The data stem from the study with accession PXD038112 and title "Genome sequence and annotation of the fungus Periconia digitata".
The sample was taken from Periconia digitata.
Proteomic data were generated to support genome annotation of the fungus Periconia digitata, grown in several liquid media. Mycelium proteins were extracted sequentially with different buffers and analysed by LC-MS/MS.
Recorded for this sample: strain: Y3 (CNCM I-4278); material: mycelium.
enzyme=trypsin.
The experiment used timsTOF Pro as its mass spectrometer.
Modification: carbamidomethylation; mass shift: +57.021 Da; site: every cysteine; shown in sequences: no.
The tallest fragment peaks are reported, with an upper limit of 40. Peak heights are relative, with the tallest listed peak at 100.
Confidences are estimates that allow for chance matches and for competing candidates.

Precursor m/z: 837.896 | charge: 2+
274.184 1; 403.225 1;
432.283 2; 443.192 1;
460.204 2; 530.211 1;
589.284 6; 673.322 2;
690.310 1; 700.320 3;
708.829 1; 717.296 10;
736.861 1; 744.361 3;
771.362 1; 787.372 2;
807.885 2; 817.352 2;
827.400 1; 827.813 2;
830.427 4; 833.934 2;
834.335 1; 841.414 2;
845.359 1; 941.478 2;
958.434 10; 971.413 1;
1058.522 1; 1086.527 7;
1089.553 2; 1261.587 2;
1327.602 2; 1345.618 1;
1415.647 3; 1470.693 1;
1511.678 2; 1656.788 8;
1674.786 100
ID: STAAEEQQLQGEEVR (near certain)
PTMs: none
Molecular formula: C67H111N21O29
Monoisotopic mass: 1673.7857 Da
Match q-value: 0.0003
Protein: Opi1-domain-containing protein (PDIGIT_LOCUS2608, A0A9W4XFA3)
Protein positions: 453-467
Labelled peaks: 274.184 (y2); 403.225 (y3); 460.204 (b5); 589.284 (y5); 700.320 (y6-NH3); 717.296 (b7); 830.427 (y7); 845.359 (b8); 958.434 (b9); 1086.527 (y9); 1327.602 (y11-NH3); 1415.647 (y12)